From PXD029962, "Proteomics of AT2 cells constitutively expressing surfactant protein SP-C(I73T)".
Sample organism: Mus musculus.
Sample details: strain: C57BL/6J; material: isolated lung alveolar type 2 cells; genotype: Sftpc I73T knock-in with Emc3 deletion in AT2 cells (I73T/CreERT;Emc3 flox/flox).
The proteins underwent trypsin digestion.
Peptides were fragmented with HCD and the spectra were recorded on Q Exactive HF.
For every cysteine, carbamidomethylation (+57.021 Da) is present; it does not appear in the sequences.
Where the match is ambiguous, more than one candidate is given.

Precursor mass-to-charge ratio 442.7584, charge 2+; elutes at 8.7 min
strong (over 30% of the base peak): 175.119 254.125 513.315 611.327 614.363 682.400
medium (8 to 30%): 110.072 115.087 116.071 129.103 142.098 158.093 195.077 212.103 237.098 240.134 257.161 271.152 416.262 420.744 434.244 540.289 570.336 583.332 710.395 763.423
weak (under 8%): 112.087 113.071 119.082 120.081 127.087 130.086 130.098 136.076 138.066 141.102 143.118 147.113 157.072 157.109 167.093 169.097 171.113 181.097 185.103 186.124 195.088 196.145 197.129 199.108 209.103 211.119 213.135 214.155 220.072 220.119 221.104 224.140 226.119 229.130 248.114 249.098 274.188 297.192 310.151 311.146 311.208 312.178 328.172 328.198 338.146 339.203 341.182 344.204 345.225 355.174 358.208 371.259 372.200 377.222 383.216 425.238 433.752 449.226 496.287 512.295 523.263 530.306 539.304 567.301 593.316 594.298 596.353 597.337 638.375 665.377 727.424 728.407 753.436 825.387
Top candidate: NRTPAAVR, 99%
PTMs: none
Elemental formula: C36H65N15O11
Calculated monoisotopic mass: 883.4988 Da
Precursor error: +3.9 ppm
Protein match: Acidic leucine-rich nuclear phosphoprotein 32 family member B (Anp32b, Q9EST5)
Location: 13-20
Species: Mus musculus
Precursor neutral mass: 883.502 Da
Order not fixed by the main ion series: N1-R2
Peak assignments:
m/z 175.119: y1 +R
m/z 274.188: y2 +V
m/z 345.225: y3 +A
m/z 416.262: y4 +A
m/z 513.315: y5 +P
m/z 257.161: y5^2+
m/z 614.363: y6 +T
m/z 271.152: b2 +NR
m/z 372.200: b3 +T
m/z 540.289: b5 +PA
m/z 611.327: b6 +A
m/z 710.395: b7 +V
m/z 157.109: y1-H2O
m/z 158.093: y1-NH3
m/z 328.198: y3-NH3
m/z 496.287: y5-NH3
m/z 596.353: y6-H2O
m/z 597.337: y6-NH3
m/z 753.436: y7-NH3
m/z 377.222: y7-NH3^2+
m/z 254.125: b2-NH3
m/z 355.174: b3-NH3
m/z 523.263: b5-NH3
m/z 593.316: b6-H2O
m/z 594.298: b6-NH3
m/z 344.204: a3
m/z 512.295: a5
m/z 583.332: a6
m/z 682.400: a7
m/z 433.752: p-H2O^2+
m/z 434.244: p-NH3^2+
m/z 141.102: PA-CO internal
m/z 143.118: AV-CO internal
m/z 169.097: PA internal
m/z 171.113: AV internal
m/z 181.097: TP-H2O internal
m/z 199.108: TP internal
m/z 240.134: PAA internal
m/z 339.203: PAAV internal
m/z 341.182: TPAA internal
m/z 112.087: imm(R-NH3)